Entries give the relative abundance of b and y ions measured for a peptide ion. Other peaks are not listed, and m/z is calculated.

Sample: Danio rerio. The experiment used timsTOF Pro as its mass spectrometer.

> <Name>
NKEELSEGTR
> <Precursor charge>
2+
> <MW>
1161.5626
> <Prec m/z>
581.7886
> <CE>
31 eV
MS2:
549.26 = 100 y5; 920.43 = 100 y8; 662.35 = 79 y6; 791.39 = 79 y7; 830.39 = 74 b7; 243.15 = 62 b2; 333.19 = 58 y3; 462.23 = 57 y4
372.19 = 54 b3; 614.31 = 54 b5; 1048.53 = 32 y9; 887.41 = 28 b8

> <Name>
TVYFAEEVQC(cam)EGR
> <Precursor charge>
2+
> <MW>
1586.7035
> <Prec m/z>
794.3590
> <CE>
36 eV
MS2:
939.45 = 100 b8; 1006.43 = 100 y8; 1077.46 = 98 y9; 521.21 = 96 y4; 511.26 = 92 b4; 361.18 = 85 y3; 364.19 = 77 b3; 1227.54 = 74 b10
748.34 = 43 y6; 649.27 = 28 y5; 840.38 = 23 b7; 877.38 = 23 y7; 711.33 = 19 b6

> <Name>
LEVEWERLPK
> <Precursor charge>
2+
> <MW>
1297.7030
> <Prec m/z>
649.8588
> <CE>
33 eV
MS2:
642.39 = 100 y5; 244.17 = 89 y2; 243.13 = 74 b2; 513.35 = 48 y4; 1056.58 = 38 y8; 786.37 = 21 b6; 828.47 = 21 y6; 1185.63 = 20 y9
1055.55 = 19 b8; 342.20 = 12 b3; 471.24 = 12 b4; 957.52 = 11 y7; 942.47 = 9 b7

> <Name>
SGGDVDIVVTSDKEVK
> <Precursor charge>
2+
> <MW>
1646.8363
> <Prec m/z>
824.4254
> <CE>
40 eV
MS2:
531.20 = 100 b6; 1232.67 = 96 y11; 806.43 = 65 y7; 644.29 = 58 b7; 246.18 = 52 y2; 905.49 = 42 y8; 1004.56 = 42 y9; 317.11 = 38 b4
618.35 = 34 y5; 743.36 = 34 b8; 705.38 = 27 y6; 842.43 = 25 b9; 943.47 = 14 b10; 503.32 = 13 y4; 416.18 = 12 b5

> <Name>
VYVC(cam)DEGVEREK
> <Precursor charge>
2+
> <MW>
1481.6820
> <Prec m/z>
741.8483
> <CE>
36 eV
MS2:
846.43 = 100 y7; 362.21 = 72 b3; 561.30 = 72 y4; 432.26 = 63 y3; 717.39 = 60 y6; 263.14 = 54 b2; 961.46 = 46 y8; 660.37 = 43 y5
823.33 = 32 b7; 637.27 = 23 b5; 1220.56 = 23 y10; 276.16 = 19 y2; 522.24 = 15 b4; 1383.62 = 14 y11; 1121.49 = 13 y9; 766.31 = 6 b6

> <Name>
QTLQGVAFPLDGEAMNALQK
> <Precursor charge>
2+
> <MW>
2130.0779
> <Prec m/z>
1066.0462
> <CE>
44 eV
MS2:
627.35 = 100 b6; 1076.50 = 69 y10; 698.38 = 66 b7; 775.41 = 66 y7; 845.45 = 51 b8; 704.38 = 49 y6; 343.20 = 47 b3; 528.28 = 44 b5
388.26 = 40 y3; 961.48 = 39 y9; 1286.64 = 36 y12; 573.34 = 27 y5; 459.29 = 26 y4; 275.17 = 25 y2; 471.26 = 12 b4

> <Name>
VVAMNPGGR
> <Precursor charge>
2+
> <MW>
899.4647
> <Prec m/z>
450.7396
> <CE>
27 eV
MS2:
386.21 = 100 y4; 270.18 = 71 b3; 702.34 = 62 y7; 631.30 = 39 y6; 500.26 = 38 y5; 801.40 = 28 y8; 199.14 = 24 b2

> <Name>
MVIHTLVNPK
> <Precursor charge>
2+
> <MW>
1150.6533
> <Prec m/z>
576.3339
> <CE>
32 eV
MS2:
671.41 = 100 y6; 582.31 = 89 b5; 358.21 = 85 y3; 570.36 = 55 y5; 481.26 = 46 b4; 808.47 = 40 y7; 908.50 = 38 b8; 231.12 = 35 b2
457.28 = 32 y4; 244.17 = 30 y2; 695.39 = 26 b6; 794.46 = 26 b7; 1020.62 = 26 y9; 921.55 = 25 y8; 344.20 = 22 b3

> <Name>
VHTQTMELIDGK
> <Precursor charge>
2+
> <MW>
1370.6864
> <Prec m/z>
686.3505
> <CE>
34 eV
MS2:
237.13 = 100 b2; 338.18 = 66 b3; 319.16 = 56 y3; 432.25 = 55 y4; 1168.57 = 41 b10; 805.41 = 36 y7; 466.24 = 34 b4; 1135.57 = 34 y10
204.13 = 30 y2; 1034.52 = 25 y9; 698.33 = 24 b6; 567.29 = 22 b5; 940.46 = 19 b8; 1225.59 = 18 b11; 674.37 = 18 y6; 1053.54 = 15 b9
545.33 = 10 y5; 827.37 = 9 b7; 906.46 = 8 y8

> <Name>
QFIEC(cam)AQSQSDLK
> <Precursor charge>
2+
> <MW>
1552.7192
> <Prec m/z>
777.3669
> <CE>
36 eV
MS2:
677.35 = 100 y6; 389.22 = 94 b3; 462.26 = 86 y4; 805.41 = 82 y7; 590.31 = 74 y5; 1165.52 = 65 y10; 876.44 = 63 y8; 518.26 = 52 b4
260.20 = 51 y2; 375.22 = 48 y3; 678.29 = 48 b5; 877.39 = 38 b7; 276.13 = 36 b2; 749.33 = 32 b6; 1278.60 = 25 y11; 1036.47 = 23 y9
964.42 = 11 b8

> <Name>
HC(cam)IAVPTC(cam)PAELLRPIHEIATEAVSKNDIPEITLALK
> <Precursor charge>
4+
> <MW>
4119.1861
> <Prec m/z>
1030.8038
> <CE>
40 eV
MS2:
298.10 = 100 b2; 482.22 = 56 b4; 721.42 = 46 y13^2; 884.55 = 42 y8; 581.29 = 41 b5; 545.37 = 30 y5; 444.32 = 25 y4; 411.18 = 19 b3
1226.70 = 11 y11; 1441.83 = 10 y13; 997.63 = 9 y9

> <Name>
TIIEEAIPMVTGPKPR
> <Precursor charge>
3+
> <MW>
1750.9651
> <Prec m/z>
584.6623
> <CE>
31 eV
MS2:
491.78 = 100 y9^2; 982.55 = 95 y9; 712.88 = 43 y13^2; 328.22 = 30 b3; 497.32 = 27 y4; 754.46 = 26 y7; 277.67 = 23 y5^2; 655.39 = 20 y6
548.32 = 19 y10^2; 770.43 = 18 b7; 769.42 = 18 y14^2; 249.16 = 16 y4^2; 328.20 = 16 y6^2; 443.25 = 16 y8^2; 583.84 = 16 y11^2; 215.14 = 14 b2
400.27 = 14 y3; 554.34 = 14 y5; 457.27 = 12 b4; 1295.71 = 11 y12; 586.31 = 10 b5; 648.36 = 9 y12^2; 1095.63 = 9 y10; 377.73 = 8 y7^2
998.52 = 7 b9; 1166.67 = 6 y11; 657.35 = 4 b6; 885.50 = 4 y8; 272.17 = 3 y2

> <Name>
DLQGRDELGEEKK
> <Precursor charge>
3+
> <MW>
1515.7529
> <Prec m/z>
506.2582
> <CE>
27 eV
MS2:
644.83 = 100 y11^2; 580.80 = 71 y10^2; 275.21 = 41 y2; 590.31 = 35 y5; 404.25 = 31 y3; 814.37 = 27 b7; 357.18 = 22 b3; 295.66 = 21 y5^2
352.20 = 21 y6^2; 703.40 = 19 y6; 464.23 = 18 b8^2; 533.29 = 17 y4; 1160.59 = 16 y10; 832.44 = 15 y7; 685.33 = 15 b6; 984.47 = 15 b9
1113.52 = 14 b10; 947.47 = 12 y8; 552.29 = 10 y9^2; 927.45 = 9 b8; 570.30 = 5 b5

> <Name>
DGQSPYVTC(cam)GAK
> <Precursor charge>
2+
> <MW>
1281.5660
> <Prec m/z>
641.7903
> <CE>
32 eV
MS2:
635.32 = 100 y6; 301.11 = 74 b3; 895.43 = 51 y8; 388.15 = 44 b4; 536.25 = 32 y5; 982.47 = 26 y9; 275.17 = 25 y3; 435.20 = 24 y4
485.20 = 19 b5; 798.38 = 17 y7; 648.26 = 12 b6; 747.33 = 10 b7